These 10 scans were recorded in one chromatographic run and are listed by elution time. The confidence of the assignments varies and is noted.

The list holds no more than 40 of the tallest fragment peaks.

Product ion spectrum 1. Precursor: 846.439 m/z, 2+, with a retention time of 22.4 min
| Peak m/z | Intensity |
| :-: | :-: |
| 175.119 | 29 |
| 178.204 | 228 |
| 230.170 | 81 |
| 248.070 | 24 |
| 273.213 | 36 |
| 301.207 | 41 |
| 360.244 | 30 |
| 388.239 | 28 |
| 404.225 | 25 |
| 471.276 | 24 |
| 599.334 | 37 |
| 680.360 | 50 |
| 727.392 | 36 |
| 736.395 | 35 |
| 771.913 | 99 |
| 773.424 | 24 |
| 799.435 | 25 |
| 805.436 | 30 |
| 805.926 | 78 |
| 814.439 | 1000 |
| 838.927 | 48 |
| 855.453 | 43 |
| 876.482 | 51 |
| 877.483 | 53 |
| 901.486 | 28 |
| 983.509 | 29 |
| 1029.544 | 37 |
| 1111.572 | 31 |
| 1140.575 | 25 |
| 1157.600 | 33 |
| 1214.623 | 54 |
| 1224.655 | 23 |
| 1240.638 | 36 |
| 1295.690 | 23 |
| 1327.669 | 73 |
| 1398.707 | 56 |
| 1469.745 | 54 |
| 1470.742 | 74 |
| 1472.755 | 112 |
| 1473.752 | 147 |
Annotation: y1 175.119, y4 404.225, y7 773.424, y8 901.486, y9 1029.544, y10 1157.600, b1 301.207, b2 388.239, y10-NH3 1140.575, y11-CH4SO 1240.638, y12-CH4SO 1327.669, b3-CH4SO 471.276, b4-CH4SO 599.334, b5-CH4SO 727.392, b6-CH4SO 855.453, b7-CH4SO 983.509, b8-CH4SO 1111.572, b9-CH4SO 1224.655, b10-CH4SO 1295.690, a1 273.213, a2 360.244, precursor-CH4SO^2+ 814.439, whole tag 230.170
Leading candidate: (+229.16)-ASM(+15.99)QQQQQLASAR (90%)
Intensity explained: 59% | Taxon: Mus musculus | Residues the ladder does not order: Q7-L9, A10-A12

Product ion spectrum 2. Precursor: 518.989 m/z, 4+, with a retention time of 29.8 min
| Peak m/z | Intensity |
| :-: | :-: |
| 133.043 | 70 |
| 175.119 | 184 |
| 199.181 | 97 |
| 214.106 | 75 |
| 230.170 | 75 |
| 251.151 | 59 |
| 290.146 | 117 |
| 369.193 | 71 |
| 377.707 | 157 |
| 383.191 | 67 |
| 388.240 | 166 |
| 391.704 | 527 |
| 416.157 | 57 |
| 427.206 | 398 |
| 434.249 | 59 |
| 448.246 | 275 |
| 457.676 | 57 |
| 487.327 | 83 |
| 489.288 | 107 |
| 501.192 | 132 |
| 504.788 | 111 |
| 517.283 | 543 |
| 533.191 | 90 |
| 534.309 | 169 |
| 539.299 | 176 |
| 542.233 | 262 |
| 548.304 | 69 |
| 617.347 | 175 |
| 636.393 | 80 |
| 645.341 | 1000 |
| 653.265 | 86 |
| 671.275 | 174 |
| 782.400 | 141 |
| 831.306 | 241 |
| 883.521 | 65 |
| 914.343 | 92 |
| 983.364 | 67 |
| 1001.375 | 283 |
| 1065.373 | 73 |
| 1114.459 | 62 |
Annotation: y1 175.119, y2 290.146, y3 427.206, y3^2+ 214.106, y4 542.233, y5 671.275, y6 831.306, y6^2+ 416.157, y8 1065.373, y8^2+ 533.191, b2 388.240, b3 517.283, b4 645.341, b5 782.400, b5^2+ 391.704, b6^2+ 448.246, b7^2+ 504.788, b8^2+ 548.304, y5-H2O 653.265, y7-CH4SO 914.343, y8-CH4SO 1001.375, y8-CH4SO^2+ 501.192, y9-CH4SO 1114.459, b5-NH3^2+ 383.191, b8-H2O^2+ 539.299, a3 489.288, a4 617.347, int(HL) 251.151, imm. C(cam) 133.043, whole tag 230.170
Leading candidate: (+229.16)-SAEQHLISM(+15.99)C(+57.02)EDHDR (99%)
Intensity explained: 87% | Taxon: Mus musculus | Residues the ladder does not order: S1-A2

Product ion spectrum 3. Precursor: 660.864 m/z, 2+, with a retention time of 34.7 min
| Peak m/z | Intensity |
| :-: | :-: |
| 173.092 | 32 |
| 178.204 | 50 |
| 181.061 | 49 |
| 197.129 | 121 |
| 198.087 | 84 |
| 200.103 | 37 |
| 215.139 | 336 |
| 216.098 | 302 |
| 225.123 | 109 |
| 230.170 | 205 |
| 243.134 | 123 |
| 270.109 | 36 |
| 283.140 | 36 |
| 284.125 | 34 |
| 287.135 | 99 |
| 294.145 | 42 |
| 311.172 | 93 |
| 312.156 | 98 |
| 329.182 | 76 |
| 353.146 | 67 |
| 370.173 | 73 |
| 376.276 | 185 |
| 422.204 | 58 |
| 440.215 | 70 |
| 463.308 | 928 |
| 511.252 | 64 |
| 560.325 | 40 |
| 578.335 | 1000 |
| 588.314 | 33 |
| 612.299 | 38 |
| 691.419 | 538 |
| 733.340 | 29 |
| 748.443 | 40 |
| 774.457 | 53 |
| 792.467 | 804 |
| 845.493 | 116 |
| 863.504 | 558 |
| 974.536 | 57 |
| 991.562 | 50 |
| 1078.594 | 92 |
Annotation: y1 376.276, y6 863.504, y7 991.562, y8 1078.594, b2 243.134, y6-H2O 845.493, y7-NH3 974.536, b2-H2O 225.123, b3-H2O 312.156, b4-H2O 440.215, a2 215.139, int(QTG) 287.135, int(LSQ-H2O) 311.172, int(LSQ) 329.182, whole tag 230.170
Leading candidate: (+42.01)-SLSQTGSELK(+229.16) (85%)
Intensity explained: 33% | Taxon: Mus musculus | Residues the ladder does not order: S1-L2, T5-L9

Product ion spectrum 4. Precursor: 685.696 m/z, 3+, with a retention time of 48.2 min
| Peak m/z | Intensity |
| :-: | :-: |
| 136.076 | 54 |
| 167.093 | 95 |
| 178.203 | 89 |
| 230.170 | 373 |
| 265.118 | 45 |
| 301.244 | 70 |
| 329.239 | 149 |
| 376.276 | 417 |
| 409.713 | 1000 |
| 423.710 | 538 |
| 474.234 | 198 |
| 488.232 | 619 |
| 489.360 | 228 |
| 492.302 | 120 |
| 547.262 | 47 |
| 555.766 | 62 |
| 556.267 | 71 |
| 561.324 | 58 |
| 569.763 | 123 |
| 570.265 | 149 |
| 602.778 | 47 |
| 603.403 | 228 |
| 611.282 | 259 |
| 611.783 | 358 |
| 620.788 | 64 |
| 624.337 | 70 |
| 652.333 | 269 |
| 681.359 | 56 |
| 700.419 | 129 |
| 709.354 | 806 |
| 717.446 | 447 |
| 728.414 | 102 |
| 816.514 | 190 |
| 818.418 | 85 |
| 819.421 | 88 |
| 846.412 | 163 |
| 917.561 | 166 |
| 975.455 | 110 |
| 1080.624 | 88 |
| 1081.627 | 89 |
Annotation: y1 376.276, y2 489.360, y3 603.403, y4 717.446, y5 816.514, y6 917.561, y7 1080.624, b1 329.239, b2 492.302, b3 652.333, b4 709.354, b5 846.412, b5^2+ 423.710, b6 975.455, b6^2+ 488.232, b7^2+ 569.763, y4-NH3 700.419, b8-H2O^2+ 611.282, a1 301.244, a3 624.337, a4 681.359, a5 818.418, int(YT) 265.118, imm. Y 136.076, whole tag 230.170, b7^2+ isotope 570.265, b8-H2O^2+ isotope 611.783, a5 isotope 819.421, y7 isotope 1081.627
Leading candidate: (+229.16)-VYC(+57.02)GHEYTVNNLK(+229.16) (99%)
Intensity explained: 78% | Taxon: Mus musculus | Residues the ladder does not order: none

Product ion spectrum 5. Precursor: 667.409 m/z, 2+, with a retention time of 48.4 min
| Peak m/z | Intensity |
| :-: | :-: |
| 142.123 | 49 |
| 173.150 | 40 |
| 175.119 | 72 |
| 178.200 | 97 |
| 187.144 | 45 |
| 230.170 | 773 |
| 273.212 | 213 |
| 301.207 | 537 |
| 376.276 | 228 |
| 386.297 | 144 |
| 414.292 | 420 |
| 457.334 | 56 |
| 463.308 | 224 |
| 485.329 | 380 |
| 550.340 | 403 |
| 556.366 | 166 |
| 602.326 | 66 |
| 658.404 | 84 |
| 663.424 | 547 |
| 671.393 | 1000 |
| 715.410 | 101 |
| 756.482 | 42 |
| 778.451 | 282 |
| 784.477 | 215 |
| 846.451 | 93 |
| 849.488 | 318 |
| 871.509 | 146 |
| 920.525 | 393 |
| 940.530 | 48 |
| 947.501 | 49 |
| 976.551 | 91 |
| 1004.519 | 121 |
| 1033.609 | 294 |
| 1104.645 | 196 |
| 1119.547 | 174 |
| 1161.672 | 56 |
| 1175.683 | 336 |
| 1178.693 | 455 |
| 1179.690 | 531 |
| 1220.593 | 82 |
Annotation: y1 376.276, y2 463.308, y4 663.424, y6 920.525, y7 1033.609, b1 301.207, b2 414.292, b4 671.393, b6 871.509, b7-H2O 940.530, a1 273.212, a2 386.297, precursor-H2O^2+ 658.404, whole tag 230.170
Leading candidate: (+229.16)-ALEQVTSK(+229.16) (65%)

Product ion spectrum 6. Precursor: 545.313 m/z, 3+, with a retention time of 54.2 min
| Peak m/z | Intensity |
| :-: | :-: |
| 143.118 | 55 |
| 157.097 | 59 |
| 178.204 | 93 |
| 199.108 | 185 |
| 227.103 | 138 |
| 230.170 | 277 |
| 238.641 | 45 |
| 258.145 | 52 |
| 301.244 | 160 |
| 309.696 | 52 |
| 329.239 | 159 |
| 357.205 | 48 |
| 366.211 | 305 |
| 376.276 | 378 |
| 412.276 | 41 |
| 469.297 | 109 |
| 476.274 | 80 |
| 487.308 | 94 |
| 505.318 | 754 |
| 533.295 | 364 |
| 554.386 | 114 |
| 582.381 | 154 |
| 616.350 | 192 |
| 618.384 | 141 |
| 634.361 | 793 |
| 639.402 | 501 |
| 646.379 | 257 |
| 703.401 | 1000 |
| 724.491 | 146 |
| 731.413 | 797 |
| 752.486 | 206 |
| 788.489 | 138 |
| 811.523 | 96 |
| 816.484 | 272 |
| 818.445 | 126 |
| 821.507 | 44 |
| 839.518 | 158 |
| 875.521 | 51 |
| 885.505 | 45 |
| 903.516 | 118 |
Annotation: y1 376.276, y2 505.318, y3 634.361, y4 731.413, y4^2+ 366.211, y5 818.445, b1 329.239, b2 476.274, b3 533.295, b4 646.379, b5 703.401, b6 816.484, b7 903.516, y2-H2O 487.308, y3-H2O 616.350, y4-H2O^2+ 357.205, b2-CH4SO 412.276, b3-CH4SO 469.297, b4-CH4SO 582.381, b5-CH4SO 639.402, b6-CH4SO 752.486, b7-CH4SO 839.518, b7-H2O 885.505, a1 301.244, a4 618.384, a6 788.489, a7 875.521, int(PE-CO) 199.108, int(PE) 227.103, int(GLS) 258.145, whole tag 230.170
Leading candidate: (+229.16)-VM(+15.99)GLGLSPEEK(+229.16) (99%)
Intensity explained: 92% | Taxon: Mus musculus | Residues the ladder does not order: none

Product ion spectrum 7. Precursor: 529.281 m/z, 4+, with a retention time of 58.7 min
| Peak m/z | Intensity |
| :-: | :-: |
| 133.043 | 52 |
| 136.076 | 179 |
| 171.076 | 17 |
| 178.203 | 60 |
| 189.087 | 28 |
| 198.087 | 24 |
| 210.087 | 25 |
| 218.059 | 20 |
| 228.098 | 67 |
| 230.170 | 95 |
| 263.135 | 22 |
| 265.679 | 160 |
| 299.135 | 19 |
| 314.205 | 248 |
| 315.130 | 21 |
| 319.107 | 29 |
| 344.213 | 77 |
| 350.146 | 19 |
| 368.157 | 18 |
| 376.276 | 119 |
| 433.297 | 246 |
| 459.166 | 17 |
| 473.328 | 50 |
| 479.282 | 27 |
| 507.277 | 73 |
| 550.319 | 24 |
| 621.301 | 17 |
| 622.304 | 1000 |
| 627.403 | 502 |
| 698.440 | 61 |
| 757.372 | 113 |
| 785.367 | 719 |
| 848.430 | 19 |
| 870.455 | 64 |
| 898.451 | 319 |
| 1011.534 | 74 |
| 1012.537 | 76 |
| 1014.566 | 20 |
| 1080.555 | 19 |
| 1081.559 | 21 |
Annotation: y1 376.276, y2 433.297, y3^2+ 265.679, y4 627.403, y4^2+ 314.205, y5 698.440, b1 344.213, b2 507.277, b3 622.304, b4 785.367, b5 898.451, b6 1011.534, b7-H2O 1080.555, a2 479.282, a4 757.372, a5 870.455, int(ST-H2O) 171.076, int(ST) 189.087, int(GC(+57.02)) 218.059, int(TGC(+57.02)) 319.107, imm. C(cam) 133.043, imm. Y 136.076, whole tag 230.170, b6 isotope 1012.537, b7-H2O isotope 1081.559
Leading candidate: (+229.16)-NYDYILSTGC(+57.02)APPGK(+229.16) (99%)
Intensity explained: 91% | Taxon: Mus musculus | Residues the ladder does not order: S7-C10

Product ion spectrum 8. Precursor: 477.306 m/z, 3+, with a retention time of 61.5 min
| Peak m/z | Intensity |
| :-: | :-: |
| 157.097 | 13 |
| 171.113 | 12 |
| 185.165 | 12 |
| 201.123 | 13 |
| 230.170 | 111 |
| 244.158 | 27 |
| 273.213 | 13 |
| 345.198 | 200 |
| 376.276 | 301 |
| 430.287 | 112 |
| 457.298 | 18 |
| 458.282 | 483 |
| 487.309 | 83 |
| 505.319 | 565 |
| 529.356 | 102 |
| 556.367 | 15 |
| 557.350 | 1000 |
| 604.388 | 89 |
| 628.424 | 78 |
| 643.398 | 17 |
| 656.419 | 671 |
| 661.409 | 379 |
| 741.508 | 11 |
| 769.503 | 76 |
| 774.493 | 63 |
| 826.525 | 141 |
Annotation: y1 376.276, y2 505.319, y3 604.388, y4 661.409, y5 774.493, b1 345.198, b2 458.282, b3 557.350, b4 656.419, b5 769.503, b6 826.525, y2-H2O 487.309, y2-H2O^2+ 244.158, y4-H2O 643.398, a2 430.287, a3 529.356, a4 628.424, a5 741.508, int(GV) 157.097, int(LG) 171.113, whole tag 230.170
Leading candidate: (+229.16)-DIVVLGVEK(+229.16) (99%)
Intensity explained: 98% | Taxon: Mus musculus | Residues the ladder does not order: none

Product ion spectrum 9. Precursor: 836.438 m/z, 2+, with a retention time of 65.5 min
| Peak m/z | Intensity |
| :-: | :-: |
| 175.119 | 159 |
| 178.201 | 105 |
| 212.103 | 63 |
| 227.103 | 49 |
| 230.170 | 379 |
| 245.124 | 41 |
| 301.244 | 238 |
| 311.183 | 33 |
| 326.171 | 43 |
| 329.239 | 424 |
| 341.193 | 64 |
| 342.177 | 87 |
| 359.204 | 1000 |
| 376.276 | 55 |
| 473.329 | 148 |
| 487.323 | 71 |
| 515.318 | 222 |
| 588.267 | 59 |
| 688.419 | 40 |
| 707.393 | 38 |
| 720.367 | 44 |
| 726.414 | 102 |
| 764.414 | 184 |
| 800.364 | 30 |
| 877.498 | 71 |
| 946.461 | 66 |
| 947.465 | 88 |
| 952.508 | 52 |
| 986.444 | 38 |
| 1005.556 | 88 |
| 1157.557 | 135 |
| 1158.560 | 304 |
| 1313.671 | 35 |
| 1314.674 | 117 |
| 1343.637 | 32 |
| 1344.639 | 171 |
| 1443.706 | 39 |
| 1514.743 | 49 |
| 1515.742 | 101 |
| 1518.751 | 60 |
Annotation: y1 175.119, y3 359.204, y6 720.367, y8 946.461, y10 1157.557, y11 1343.637, b1 329.239, b2 515.318, b4 726.414, b6 952.508, b9 1313.671, y2-NH3 245.124, y3-H2O 341.193, y3-NH3 342.177, a1 301.244, a2 487.323, int(PN) 212.103, int(PE) 227.103, int(PEV) 326.171, int(PEVFD) 588.267, whole tag 230.170
Leading candidate: (+229.16)-VWPNPEVFDPSR (99%)
Intensity explained: 66% | Residues the ladder does not order: P3-N4, P5-E6, V7-D9, P10-S11

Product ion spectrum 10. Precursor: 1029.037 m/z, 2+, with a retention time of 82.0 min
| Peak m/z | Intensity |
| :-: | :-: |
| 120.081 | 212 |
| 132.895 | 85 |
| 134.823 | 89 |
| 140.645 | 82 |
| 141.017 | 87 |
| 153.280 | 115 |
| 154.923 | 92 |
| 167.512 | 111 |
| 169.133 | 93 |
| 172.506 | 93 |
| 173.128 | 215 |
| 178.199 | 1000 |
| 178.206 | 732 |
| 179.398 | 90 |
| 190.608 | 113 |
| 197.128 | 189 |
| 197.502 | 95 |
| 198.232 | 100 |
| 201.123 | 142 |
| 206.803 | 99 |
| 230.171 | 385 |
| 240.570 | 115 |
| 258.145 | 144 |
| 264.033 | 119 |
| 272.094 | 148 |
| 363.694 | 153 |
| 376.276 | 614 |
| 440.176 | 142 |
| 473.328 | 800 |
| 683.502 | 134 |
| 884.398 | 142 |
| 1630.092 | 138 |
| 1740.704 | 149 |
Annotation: none
Leading candidate: no peptide assigned

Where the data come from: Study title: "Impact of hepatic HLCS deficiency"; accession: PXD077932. The material is from Mus musculus. Conditions of this sample: run type: fraction series; material: liver; genotype: Hlcs floxed; time: 24 h fasted; tmt mix: eGFP-injected control and iCre-injected Hlcs liver knockout; fraction: 6. Protein digestion was performed with trypsin. Fragmentation: HCD; instrument: Orbitrap Fusion Lumos.